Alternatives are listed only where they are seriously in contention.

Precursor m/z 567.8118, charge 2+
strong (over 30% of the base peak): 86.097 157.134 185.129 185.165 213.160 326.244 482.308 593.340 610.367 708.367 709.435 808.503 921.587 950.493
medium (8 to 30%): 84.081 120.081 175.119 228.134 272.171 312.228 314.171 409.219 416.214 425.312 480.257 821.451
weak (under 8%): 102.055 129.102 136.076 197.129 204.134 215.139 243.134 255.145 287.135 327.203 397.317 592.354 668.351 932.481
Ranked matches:
1. AIEIDIAYAR	high
Modified residues: none | Precursor error: +0.9 ppm | Protein's organism: Candidatus Nitrosocaldus | Order not fixed by the main ion series: A1-I2, Y8-A9
Peak annotations:
| m/z | ion |
|---|---|
| 86.10 | imm(L/I) |
| 102.06 | imm(E) |
| 136.08 | imm(Y) |
| 157.13 | a2 |
| 175.12 | y1 |
| 185.13 | b2 |
| 314.17 | b3 |
| 409.22 | y3 |
| 480.26 | y4 |
| 593.34 | y5 |
| 708.37 | y6 |
| 821.45 | y7 |
| 932.48 | y8-H2O |
| 950.49 | y8 |

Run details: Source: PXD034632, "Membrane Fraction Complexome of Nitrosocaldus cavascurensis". Species sampled: Candidatus Nitrosocaldus cavascurensis. The study investigates the subunit composition of the archaeal ammonia monooxygenase (AMO) complex using blue-native PAGE complexome profiling of membrane protein complexes. This dataset covers the thermophilic ammonia-oxidizing archaeon Nitrosocaldus cavascurensis, grown as a bioreactor batch culture; selected gel bands from one membrane preparation were analysed by mass spectrometry. Recorded for this sample: material: cell membrane fraction; medium: freshwater medium with 1 mM ammonium chloride and 1 mM pyruvate; setting: bioreactor batch culture at 68 °C, pH 7.0; extract: n-dodecyl-beta-D-maltoside solubilized membrane proteins, blue-native PAGE gel bands. The protease here was trypsin. Data acquired on Q Exactive HF. Fragment m/z values are singly charged equivalents where a charge could be assigned, and as recorded otherwise.